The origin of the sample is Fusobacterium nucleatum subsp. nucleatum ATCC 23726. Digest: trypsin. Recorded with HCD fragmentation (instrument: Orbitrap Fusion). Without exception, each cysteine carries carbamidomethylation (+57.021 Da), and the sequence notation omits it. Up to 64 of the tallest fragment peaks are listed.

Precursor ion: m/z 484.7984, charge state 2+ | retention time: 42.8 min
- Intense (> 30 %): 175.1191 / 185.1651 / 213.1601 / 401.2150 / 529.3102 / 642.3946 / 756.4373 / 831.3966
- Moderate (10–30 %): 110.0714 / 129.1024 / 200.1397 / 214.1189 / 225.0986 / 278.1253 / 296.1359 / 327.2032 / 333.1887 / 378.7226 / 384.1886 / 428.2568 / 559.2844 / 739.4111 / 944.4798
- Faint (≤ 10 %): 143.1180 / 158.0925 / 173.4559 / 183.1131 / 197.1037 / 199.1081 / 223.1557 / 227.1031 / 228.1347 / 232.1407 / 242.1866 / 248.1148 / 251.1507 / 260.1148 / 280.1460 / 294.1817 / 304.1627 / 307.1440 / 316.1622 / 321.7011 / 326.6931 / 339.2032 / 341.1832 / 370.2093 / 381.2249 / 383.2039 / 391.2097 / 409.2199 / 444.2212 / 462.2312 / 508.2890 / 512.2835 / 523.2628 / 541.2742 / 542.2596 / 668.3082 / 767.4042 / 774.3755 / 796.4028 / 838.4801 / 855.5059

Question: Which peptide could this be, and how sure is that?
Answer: LVNLKPER
Certainty: very strong

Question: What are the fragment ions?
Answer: 175.1191: y1 | 304.1627: y2 | 401.2150: y3 | 529.3102: y4 | 642.3946: y5 | 321.7011: y5++ | 756.4373: y6 | 378.7226: y6++ | 855.5059: y7 | 428.2568: y7++ | 213.1601: b2 | 327.2032: b3 | 158.0925: y1-NH3 | 383.2039: y3-H2O | 384.1886: y3-NH3 | 512.2835: y4-NH3 | 739.4111: y6-NH3 | 370.2093: y6-NH3++ | 838.4801: y7-NH3 | 185.1651: a2 | 199.1081: internal-PE-CO | 200.1397: internal-NL-CO | 214.1189: internal-VN | 227.1031: internal-PE | 228.1347: internal-NL | 242.1866: internal-LK
Probably mixed in: VIASHIGTNPETGR (3+, m/z 484.59): 232.1407: y2 | 333.1887: y3 | 462.2312: y4 | 508.2890: b5 | 559.2844: y5 | 774.3755: y7 | 831.3966: y8 | 944.4798: y9